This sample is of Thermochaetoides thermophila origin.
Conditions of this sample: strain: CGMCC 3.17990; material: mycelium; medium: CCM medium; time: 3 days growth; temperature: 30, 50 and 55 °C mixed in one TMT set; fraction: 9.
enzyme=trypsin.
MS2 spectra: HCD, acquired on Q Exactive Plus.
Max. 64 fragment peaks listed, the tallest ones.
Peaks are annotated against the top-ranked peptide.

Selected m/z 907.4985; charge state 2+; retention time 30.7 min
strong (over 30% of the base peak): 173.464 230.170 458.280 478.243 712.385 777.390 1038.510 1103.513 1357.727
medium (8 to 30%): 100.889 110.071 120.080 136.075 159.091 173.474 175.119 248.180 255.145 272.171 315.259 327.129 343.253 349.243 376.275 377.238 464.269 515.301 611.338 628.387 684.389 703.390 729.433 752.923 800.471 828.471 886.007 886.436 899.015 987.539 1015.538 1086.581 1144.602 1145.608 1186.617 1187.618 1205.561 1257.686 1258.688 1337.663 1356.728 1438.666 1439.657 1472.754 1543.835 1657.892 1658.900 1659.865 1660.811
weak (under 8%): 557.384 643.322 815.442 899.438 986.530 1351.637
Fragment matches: 175.119 [y1], 272.171 [y2], 828.471 [y7], 1186.617 [y11], 1356.728 [y13], 343.253 [b1], 458.280 [b2], 515.301 [b3], 628.387 [b4], 729.433 [b5], 800.471 [b6], 986.530 [b8], 1144.602 [b10], 1257.686 [b11], 255.145 [y2-NH3], 315.259 [a1], 159.091 [immonium W], 230.170 [tag ion]
Best match: [+229.1629]-IDGLTAGETGLWVPR
Reliability: 99%
Mods: a TMT 6/10/11-plex tag on the N-terminus; Molecular formula: C79[13C]4H133N20[15N]O24; Calculated mass: 1812.9937 Da; Precursor error: -6.2 ppm; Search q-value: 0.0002; Protein match: DENN domain-containing protein (CTHT_0008730, G0S048); Protein positions: 424-438; Taxon: Chaetomium thermophilum; Measured neutral mass: 1812.982 Da; Order not fixed by the main ion series: G7-E8, T9-G10, W12-V13
Likely also present: [+229.1629]-FSFTPNDIADMTAR, charge 2, m/z 907.95; its peaks: 464.269 [b2], 478.243 [y4], 611.338 [b3], 712.385 [b4], 777.390 [y7], 1038.510 [b7], 1103.513 [y10], 1337.663 [b10], 1351.637 [y12], 1438.666 [y13]